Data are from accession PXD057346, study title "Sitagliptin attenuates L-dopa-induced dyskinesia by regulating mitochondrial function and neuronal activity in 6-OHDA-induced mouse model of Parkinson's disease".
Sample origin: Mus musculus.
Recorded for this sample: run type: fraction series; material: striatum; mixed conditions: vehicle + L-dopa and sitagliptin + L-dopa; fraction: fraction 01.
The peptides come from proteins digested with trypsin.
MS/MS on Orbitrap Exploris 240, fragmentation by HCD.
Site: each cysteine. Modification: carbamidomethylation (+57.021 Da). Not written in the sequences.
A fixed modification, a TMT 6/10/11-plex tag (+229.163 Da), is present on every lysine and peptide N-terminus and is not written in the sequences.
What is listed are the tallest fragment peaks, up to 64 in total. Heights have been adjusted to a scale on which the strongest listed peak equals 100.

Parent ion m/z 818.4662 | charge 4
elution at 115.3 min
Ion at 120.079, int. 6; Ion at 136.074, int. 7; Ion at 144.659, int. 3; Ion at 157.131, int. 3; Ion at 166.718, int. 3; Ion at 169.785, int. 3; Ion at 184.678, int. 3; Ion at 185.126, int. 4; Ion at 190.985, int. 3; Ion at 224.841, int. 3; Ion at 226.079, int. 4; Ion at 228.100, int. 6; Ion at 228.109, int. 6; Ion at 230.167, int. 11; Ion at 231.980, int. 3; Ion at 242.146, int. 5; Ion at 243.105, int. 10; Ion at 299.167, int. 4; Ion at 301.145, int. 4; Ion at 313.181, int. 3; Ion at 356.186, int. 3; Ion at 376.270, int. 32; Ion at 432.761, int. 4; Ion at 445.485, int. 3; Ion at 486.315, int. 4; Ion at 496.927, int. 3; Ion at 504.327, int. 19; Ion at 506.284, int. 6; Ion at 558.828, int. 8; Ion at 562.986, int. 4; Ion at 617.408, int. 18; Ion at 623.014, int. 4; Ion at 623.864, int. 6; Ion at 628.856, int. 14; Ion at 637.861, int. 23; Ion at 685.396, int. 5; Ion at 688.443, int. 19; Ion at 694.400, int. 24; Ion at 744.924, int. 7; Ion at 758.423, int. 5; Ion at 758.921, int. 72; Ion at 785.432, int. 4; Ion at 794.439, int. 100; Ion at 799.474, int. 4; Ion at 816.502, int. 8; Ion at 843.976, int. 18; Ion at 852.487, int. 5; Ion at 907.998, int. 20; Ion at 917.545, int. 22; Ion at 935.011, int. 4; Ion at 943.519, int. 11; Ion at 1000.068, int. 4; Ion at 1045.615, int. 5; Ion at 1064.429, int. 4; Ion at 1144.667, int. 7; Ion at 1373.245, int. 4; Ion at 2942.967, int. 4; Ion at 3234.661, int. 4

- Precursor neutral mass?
  3269.836 Da. Working: subtract the proton mass 1.00728 from the m/z, then multiply by 4.

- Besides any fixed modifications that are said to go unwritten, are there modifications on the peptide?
  No, none.

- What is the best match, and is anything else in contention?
  TKEEVAGTLEAVQAIQNITQALQK (prob. 0.99)

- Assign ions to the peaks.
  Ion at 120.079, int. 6 [none]; Ion at 136.074, int. 7 [none]; Ion at 144.659, int. 3 [none]; Ion at 157.131, int. 3 [internal-AI-CO]; Ion at 166.718, int. 3 [none]; Ion at 169.785, int. 3 [none]; Ion at 184.678, int. 3 [none]; Ion at 185.126, int. 4 [internal-AI]; Ion at 190.985, int. 3 [none]; Ion at 224.841, int. 3 [none]; Ion at 226.079, int. 4 [none]; Ion at 228.100, int. 6 [none]; Ion at 228.109, int. 6 [none]; Ion at 230.167, int. 11 [whole tag]; Ion at 231.980, int. 3 [none]; Ion at 242.146, int. 5 [internal-IQ]; Ion at 243.105, int. 10 [internal-QN]; Ion at 299.167, int. 4 [internal-AVQ]; Ion at 301.145, int. 4 [internal-TQA]; Ion at 313.181, int. 3 [internal-QAI]; Ion at 356.186, int. 3 [internal-IQN]; Ion at 376.270, int. 32 [y1]; Ion at 432.761, int. 4 [none]; Ion at 445.485, int. 3 [none]; Ion at 486.315, int. 4 [y2-H2O]; Ion at 496.927, int. 3 [none]; Ion at 504.327, int. 19 [y2]; Ion at 506.284, int. 6 [none]; Ion at 558.828, int. 8 [b6++]; Ion at 562.986, int. 4 [none]; Ion at 617.408, int. 18 [y3]; Ion at 623.014, int. 4 [none]; Ion at 623.864, int. 6 [none]; Ion at 628.856, int. 14 [b8-H2O++]; Ion at 637.861, int. 23 [b8++]; Ion at 685.396, int. 5 [b9-H2O++]; Ion at 688.443, int. 19 [y4]; Ion at 694.400, int. 24 [b9++]; Ion at 744.924, int. 7 [none]; Ion at 758.423, int. 5 [none]; Ion at 758.921, int. 72 [b10++]; Ion at 785.432, int. 4 [b11-H2O++]; Ion at 794.439, int. 100 [b11++]; Ion at 799.474, int. 4 [y5-NH3]; Ion at 816.502, int. 8 [y5]; Ion at 843.976, int. 18 [b12++]; Ion at 852.487, int. 5 [none]; Ion at 907.998, int. 20 [b13++]; Ion at 917.545, int. 22 [y6]; Ion at 935.011, int. 4 [b14-NH3++]; Ion at 943.519, int. 11 [b14++]; Ion at 1000.068, int. 4 [b15++]; Ion at 1045.615, int. 5 [b5]; Ion at 1064.429, int. 4 [none]; Ion at 1144.667, int. 7 [y8]; Ion at 1373.245, int. 4 [none]; Ion at 2942.967, int. 4 [none]; Ion at 3234.661, int. 4 [none]

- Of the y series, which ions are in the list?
  y1, y2, y3, y4, y5, y6 and y8.

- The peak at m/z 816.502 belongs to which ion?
  m/z 816.502: y5, the last 5 residues (QALQK), charge 1+.